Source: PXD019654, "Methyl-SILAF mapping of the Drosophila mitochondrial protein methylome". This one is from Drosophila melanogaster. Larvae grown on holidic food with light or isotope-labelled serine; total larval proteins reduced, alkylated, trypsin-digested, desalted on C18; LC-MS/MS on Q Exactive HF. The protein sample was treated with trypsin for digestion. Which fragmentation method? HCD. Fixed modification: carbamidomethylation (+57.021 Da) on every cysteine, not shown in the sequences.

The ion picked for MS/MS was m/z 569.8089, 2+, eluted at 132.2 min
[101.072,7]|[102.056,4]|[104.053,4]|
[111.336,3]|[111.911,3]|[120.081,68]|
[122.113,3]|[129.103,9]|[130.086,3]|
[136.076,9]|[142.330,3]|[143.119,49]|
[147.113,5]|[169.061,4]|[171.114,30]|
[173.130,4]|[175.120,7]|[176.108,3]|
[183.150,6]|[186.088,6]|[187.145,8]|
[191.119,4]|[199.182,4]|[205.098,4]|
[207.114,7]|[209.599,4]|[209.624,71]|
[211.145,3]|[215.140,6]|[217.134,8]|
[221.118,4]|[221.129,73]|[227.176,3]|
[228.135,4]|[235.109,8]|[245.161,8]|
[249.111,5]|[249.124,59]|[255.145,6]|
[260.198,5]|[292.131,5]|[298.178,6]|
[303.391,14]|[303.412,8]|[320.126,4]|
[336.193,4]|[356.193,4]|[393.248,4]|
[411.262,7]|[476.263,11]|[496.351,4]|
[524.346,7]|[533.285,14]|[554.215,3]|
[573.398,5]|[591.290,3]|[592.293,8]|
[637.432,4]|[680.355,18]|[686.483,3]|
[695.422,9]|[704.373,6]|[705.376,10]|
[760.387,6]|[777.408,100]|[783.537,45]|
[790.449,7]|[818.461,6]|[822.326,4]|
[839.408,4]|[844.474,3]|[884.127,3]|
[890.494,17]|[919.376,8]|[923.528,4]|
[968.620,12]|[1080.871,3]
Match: TFLPFGFGPR
Estimated probability: 99%
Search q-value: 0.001
Peaks accounted for: 777.408 -> y7 | 221.129 -> a2 | 120.081 -> F immonium | 249.124 -> b2 | 680.355 -> y6 | 890.494 -> y8 | 533.285 -> y5 | 476.263 -> y4 | 175.120 -> y1 | 255.145 -> y2-NH3 | 183.150 -> int LP-CO | 760.387 -> y7-NH3 | 205.098 -> int FG | 211.145 -> int LP